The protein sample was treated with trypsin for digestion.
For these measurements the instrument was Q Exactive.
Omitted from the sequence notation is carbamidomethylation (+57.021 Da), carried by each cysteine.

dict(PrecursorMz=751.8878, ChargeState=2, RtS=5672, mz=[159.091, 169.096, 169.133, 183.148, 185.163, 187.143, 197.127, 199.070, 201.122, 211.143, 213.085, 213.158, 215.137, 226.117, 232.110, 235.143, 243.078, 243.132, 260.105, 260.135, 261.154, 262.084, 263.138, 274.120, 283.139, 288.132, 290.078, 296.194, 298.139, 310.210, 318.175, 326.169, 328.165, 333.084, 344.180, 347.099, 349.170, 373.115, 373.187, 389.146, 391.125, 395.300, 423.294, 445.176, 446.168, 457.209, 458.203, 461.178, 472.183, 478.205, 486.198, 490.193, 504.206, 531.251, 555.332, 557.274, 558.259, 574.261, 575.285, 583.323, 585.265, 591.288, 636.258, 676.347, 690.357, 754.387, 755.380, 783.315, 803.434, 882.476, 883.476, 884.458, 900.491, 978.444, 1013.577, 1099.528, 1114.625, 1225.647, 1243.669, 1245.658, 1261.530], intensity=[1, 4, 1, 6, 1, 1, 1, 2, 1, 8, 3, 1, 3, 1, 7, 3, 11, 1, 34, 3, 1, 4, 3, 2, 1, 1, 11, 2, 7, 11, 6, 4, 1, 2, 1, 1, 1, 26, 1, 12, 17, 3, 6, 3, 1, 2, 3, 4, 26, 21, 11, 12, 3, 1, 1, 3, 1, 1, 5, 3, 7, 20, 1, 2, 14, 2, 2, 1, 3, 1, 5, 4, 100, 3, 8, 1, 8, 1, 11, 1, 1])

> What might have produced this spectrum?
VCETIPIVLCGNK, 0.99

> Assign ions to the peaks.
261.154 -> y2 | 318.175 -> y3 | 478.205 -> y4 | 591.288 -> y5 | 690.357 -> y6 | 803.434 -> y7 | 900.491 -> y8 | 1013.577 -> y9 | 1114.625 -> y10 | 1243.669 -> y11 | 260.105 -> b2 | 389.146 -> b3 | 490.193 -> b4 | 461.178 -> y4-NH3 | 574.261 -> y5-NH3 | 1225.647 -> y11-H2O | 472.183 -> b4-H2O | 585.265 -> b5-H2O | 232.110 -> a2 | 183.148 -> int IP-CO | 185.163 -> int IV-CO | 187.143 -> int TI-CO | 197.127 -> int TI-H2O | 211.143 -> int IP | 213.158 -> int IV | 215.137 -> int TI | 262.084 -> int CE-CO | 274.120 -> int LC | 290.078 -> int CE | 310.210 -> int PIV | 326.169 -> int ETI-H2O | 344.180 -> int ETI | 373.115 -> int CET-H2O | 373.187 -> int VLC | 391.125 -> int CET | 423.294 -> int IPIV | 504.206 -> int CETI | 583.323 -> int PIVLC

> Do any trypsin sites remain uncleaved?
No site was missed.